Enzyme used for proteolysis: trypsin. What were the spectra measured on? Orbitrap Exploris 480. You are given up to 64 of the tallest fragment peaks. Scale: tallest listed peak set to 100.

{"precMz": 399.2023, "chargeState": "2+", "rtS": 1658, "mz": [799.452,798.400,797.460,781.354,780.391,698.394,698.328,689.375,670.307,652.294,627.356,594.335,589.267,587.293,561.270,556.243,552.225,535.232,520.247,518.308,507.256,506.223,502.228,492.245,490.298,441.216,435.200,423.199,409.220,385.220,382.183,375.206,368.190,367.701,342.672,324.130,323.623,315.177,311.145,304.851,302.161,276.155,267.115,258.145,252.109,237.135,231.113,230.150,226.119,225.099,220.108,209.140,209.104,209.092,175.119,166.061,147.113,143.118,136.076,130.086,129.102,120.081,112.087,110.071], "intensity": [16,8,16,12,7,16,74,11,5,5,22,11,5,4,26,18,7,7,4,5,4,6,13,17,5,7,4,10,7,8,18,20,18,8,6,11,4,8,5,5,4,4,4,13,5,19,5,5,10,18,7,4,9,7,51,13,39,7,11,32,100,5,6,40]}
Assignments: y1 at 147.113 | y3 at 375.206 | y5 at 561.270 | y6 at 698.328 | b2 at 237.135 | b4 at 423.199 | b5 at 520.247 | y1-H2O at 129.102 | y1-NH3 at 130.086 | a2 at 209.140 | int. HGE at 324.130 | imm(H) at 110.071
Peptide call: VHGEPMK
P(correct): 90%
Other contenders: none
PTMs: none
Elemental formula: C34H56N10O10S
Monoisotopic mass: 796.3902 Da
Explained intensity: 43%
Cleavages seen: 5 of 6
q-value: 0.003
Neutral mass: 796.390 Da
Order not fixed by the main ion series: G3-E4